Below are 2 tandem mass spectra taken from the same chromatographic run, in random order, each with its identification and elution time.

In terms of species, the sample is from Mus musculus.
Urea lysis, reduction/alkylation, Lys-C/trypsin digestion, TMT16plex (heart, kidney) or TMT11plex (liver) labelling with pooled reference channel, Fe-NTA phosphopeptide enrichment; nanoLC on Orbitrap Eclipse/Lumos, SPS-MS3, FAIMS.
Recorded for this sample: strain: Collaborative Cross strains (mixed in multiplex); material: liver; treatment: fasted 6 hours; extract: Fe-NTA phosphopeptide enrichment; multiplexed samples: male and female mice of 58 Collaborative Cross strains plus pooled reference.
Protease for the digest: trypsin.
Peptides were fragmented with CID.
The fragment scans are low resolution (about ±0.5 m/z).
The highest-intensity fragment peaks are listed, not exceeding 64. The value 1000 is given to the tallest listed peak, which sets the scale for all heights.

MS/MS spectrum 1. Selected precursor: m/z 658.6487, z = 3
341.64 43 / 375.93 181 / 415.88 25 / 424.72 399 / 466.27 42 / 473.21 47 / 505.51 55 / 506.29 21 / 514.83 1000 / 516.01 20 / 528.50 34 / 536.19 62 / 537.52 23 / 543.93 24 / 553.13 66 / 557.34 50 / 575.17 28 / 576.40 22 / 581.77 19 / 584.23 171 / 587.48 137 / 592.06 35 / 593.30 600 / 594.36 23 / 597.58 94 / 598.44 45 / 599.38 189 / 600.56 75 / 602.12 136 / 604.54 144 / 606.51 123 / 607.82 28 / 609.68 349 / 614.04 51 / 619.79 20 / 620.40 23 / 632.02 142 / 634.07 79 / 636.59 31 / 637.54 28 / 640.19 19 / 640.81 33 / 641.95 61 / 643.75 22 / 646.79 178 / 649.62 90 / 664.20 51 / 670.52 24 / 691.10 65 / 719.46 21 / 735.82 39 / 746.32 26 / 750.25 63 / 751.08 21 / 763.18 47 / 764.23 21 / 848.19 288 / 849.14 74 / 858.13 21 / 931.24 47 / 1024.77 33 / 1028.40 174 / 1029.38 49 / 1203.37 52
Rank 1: [TMT6plex]-ERS[Phospho]PS[Phospho]PPAVQC[Carbamidomethyl]K[TMT6plex] [very high]
Matched peaks: 375.93 (y1), 424.72 (b5-H3PO4++), 466.27 (y6++), 473.21 (b6-H3PO4++), 514.83 (y7++), 536.19 (y2), 557.34 (b8-H3PO4++), 584.23 (b3-H3PO4), 606.51 (b9-H3PO4++ or b8++), 646.79 (y9++ or b9-H2O++), 664.20 (y3), 763.18 (y4), 764.23 (y4 13C), 848.19 (b5-H3PO4), 849.14 (b5-H3PO4 13C), 931.24 (y6), 1028.40 (y7), 1029.38 (y7 13C)
RT: 27.8 min

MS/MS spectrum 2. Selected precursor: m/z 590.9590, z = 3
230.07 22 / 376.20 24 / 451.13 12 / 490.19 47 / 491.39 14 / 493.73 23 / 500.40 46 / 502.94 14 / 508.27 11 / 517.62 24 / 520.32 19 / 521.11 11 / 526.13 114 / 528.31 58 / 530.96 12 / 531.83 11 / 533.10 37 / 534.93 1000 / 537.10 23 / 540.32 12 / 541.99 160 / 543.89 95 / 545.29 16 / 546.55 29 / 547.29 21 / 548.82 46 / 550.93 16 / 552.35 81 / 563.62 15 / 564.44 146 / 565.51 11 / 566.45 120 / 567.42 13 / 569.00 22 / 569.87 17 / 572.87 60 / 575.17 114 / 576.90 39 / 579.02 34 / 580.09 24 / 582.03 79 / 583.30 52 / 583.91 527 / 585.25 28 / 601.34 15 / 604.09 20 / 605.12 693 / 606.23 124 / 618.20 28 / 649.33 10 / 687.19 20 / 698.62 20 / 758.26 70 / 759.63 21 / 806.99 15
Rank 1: [TMT6plex]-MEDPQRS[Phospho]QNK[TMT6plex] [high]
Matched peaks: 376.20 (y1), 493.73 (b6++), 526.13 (y6-H2O++), 528.31 (b7-H3PO4++), 534.93 (y7-H3PO4++ or y6++), 575.17 (y7-NH3++ or y7-H2O++), 583.91 (y7++), 605.12 (b3), 606.23 (b3 13C), 618.20 (y3), 687.19 (y4-H3PO4)
RT: 14.7 min